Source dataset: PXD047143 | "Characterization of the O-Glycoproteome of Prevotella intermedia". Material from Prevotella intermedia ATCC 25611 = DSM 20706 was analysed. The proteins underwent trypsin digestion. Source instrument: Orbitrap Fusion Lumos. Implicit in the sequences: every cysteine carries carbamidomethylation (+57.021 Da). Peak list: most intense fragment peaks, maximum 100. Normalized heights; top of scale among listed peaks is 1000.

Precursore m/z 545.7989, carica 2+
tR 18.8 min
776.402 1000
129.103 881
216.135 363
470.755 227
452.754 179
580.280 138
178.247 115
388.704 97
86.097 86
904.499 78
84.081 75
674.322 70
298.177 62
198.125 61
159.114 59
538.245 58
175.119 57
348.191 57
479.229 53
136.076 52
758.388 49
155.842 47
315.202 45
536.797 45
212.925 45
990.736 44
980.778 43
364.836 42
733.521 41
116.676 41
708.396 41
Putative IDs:
1. VSKPVTMNSK 99%
PTMs: none
Molecular formula: C46H83N13O15S
Monoisotopic mass: 1089.5852 Da
Precursor mass error: -1.8 ppm
Matched intensity: 75%
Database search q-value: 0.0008
Protein: Uncharacterized protein (CUB97_09340, A0A2M8MB08)
Location: 111-120
Protein's organism: Prevotella intermedia
Precursor neutral mass: 1089.583 Da
Order not fixed by the main ion series: V1-S2, P4-V5, N8-K10
Peaks accounted for:
m/z 776.402: y_7
m/z 129.103: y_1-H2O
m/z 216.135: y_2-H2O
m/z 452.754: y_8++
m/z 580.280: y_5
m/z 388.704: y_7++
m/z 904.499: y_8
m/z 84.081: Imm-K-NH3
m/z 298.177: b_3-NH3
m/z 159.114: a_2
m/z 348.191: y_3
m/z 479.229: y_4
m/z 758.388: y_7-H2O
m/z 315.202: b_3
m/z 536.797: parent-H2O++